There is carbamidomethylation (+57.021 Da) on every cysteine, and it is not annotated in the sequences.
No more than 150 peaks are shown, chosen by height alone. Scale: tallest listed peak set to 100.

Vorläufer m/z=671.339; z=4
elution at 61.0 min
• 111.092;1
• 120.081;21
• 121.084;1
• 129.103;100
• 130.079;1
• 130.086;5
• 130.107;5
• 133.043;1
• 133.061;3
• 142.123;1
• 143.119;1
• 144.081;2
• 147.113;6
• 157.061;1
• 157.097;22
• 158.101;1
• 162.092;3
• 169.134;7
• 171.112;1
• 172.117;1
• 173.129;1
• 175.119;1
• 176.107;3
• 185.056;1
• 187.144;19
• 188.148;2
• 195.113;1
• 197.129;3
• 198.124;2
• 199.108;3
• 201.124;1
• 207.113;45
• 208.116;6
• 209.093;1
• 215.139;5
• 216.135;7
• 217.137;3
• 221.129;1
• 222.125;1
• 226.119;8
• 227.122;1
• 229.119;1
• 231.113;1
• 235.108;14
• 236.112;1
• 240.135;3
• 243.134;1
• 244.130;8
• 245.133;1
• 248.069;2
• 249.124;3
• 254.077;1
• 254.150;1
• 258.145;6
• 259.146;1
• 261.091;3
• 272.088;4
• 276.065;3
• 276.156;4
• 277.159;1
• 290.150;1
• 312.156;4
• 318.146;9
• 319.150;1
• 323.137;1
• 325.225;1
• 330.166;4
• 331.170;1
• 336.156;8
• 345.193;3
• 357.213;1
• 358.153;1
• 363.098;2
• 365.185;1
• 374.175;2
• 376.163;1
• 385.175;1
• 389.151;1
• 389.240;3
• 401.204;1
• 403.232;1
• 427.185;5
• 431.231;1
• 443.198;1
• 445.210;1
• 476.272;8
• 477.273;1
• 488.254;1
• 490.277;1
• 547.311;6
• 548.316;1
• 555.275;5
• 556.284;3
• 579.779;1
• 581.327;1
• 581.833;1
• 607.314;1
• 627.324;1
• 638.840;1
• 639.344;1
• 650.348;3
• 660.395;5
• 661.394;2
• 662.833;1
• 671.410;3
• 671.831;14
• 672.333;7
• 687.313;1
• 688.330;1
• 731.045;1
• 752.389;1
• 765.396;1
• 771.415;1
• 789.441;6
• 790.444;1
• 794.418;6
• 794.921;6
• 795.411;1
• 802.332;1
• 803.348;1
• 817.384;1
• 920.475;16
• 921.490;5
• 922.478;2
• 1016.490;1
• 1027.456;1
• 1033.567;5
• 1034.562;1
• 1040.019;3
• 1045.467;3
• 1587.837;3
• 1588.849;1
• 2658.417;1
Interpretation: GVSFTIDCSKPVDDKIMEIASLEK 99%
Modifications: only the fixed ones
Intensity explained: 82%
Backbone bonds with an ion: 15 of 23
Peak identities: 120.081 imm F | 121.084 imm F iso1 | 129.103 a2 | 130.086 y1-NH3 | 130.107 a2 iso1 | 133.043 imm C(cam) | 147.113 y1 | 157.097 b2 | 158.101 b2 iso1 | 169.134 internal-PV-CO | 173.129 internal-SL-CO | 187.144 internal-TI-CO | 188.148 internal-TI-CO iso1 | 197.129 internal-PV | 201.124 internal-SL | 207.113 internal-SF-CO | 208.116 internal-SF-CO iso1 | 215.139 internal-TI | 216.135 a3 | 217.137 internal-IM-CO | 221.129 internal-FT-CO | 226.119 b3-H2O | 227.122 b3-H2O iso1 | 229.119 internal-ID | 231.113 internal-FT-H2O | 235.108 internal-SF | 236.112 internal-SF iso1 | 243.134 internal-EI | 244.130 b3 | 245.133 internal-IM | 248.069 internal-CS | 249.124 internal-FT | 258.145 y2-H2O | 259.146 y2-H2O iso1 | 261.091 internal-ME | 276.065 internal-DC | 276.156 y2 | 277.159 y2 iso1 | 312.156 internal-PVD | 318.146 internal-SFT-H2O | 319.150 internal-SFT-H2O iso1 | 325.225 internal-KPV | 330.166 internal-TID | 331.170 internal-TID iso1 | 336.156 internal-SFT | 357.213 internal-DKI | 358.153 internal-CSK-H2O | 363.098 internal-DCS | 374.175 internal-IME | 376.163 internal-CSK | 389.151 internal-IDC | 389.240 y3 | 401.204 internal-EIAS | 427.185 internal-PVDD | 445.210 internal-MEIA | 476.272 y4 | 477.273 y4 iso1 | 488.254 internal-DKIM | 547.311 y5 | 548.316 y5 iso1 | 555.275 internal-PVDDK | 556.284 internal-PVDDK iso1 | 581.327 y10++ | 581.833 y10++ iso1 | 638.840 y11++ | 639.344 y11++ iso1 | 660.395 y6 | 661.394 y6 iso1 | 731.045 y19+++ | 789.441 y7 | 790.444 y7 iso1 | 794.418 y14++ | 794.921 y14++ iso1 | 920.475 y8 | 1033.567 y9 | 1034.562 y9 iso1 | 1587.837 y14 | 1588.849 y14 iso1

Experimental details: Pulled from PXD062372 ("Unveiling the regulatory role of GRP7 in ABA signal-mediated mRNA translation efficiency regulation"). Sample species: Arabidopsis thaliana. Experimental condition: material: seedlings, 3 days old; strain: Col-0; genotype: pACTIN2::FLAG-eL18y transgenic; extract: anti-FLAG immunoprecipitate; method: in-gel digest, nanoLC-MS/MS Q Exactive. The proteins had been digested by trypsin. Fragmented using HCD.